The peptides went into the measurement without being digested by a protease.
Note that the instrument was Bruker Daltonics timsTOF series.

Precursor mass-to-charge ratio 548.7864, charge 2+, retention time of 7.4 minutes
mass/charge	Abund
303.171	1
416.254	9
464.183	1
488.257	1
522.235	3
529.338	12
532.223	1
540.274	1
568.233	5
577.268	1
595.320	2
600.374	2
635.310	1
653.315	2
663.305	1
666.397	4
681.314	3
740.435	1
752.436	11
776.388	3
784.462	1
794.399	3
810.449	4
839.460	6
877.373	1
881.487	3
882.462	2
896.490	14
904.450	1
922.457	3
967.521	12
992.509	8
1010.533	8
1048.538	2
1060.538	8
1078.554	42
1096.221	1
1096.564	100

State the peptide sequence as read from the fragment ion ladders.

The precursor's neutral mass is 1095.558 Da, given m/z 548.7864 and charge 2+.

From the C-terminus, the y series, with water plus one proton (19.018) as its origin:
y2 303.171: +284.153 = a mass that would fit Q + R
y3 416.254: +113.083 = L/I
y4 529.338: +113.084 = L/I
y5 666.397: +137.059 = H
y 967.521: +301.124 = a mass that would fit D + W
Delta (MH+ - last y): 129.04 = E

b ladder, read from the N-terminal end, beginning with a proton (1.007):
b 568.233: +567.226 = an unresolved gap
b 681.314: +113.081 = L/I
b 794.399: +113.085 = L/I
b 922.457: +128.058 = Q
Delta mass, final b ion to full peptide (MH+ minus water): 156.10 = R

So far the sequence reads E[301.124]HLLQR, with masses in place of the unread parts. Mass does not tell L from I, so L stands for either.

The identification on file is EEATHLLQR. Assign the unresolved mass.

The gap of 301.124 is EAT, calculated 301.127.
Peptide mass: 1095.567 Da (calculated).

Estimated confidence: high
Annotated peaks:
- y2, 303.171
- y3, 416.254
- y4, 529.338
- y5, 666.397
- y8, 967.521
- b5, 568.233
- b6, 681.314
- b7, 794.399
- b8, 922.457
- b6-H2O, 663.305
- b7-H2O, 776.388
- b8-H2O, 904.450
- a6, 653.315
- prec-NH3++, 540.274
- prec, 1096.564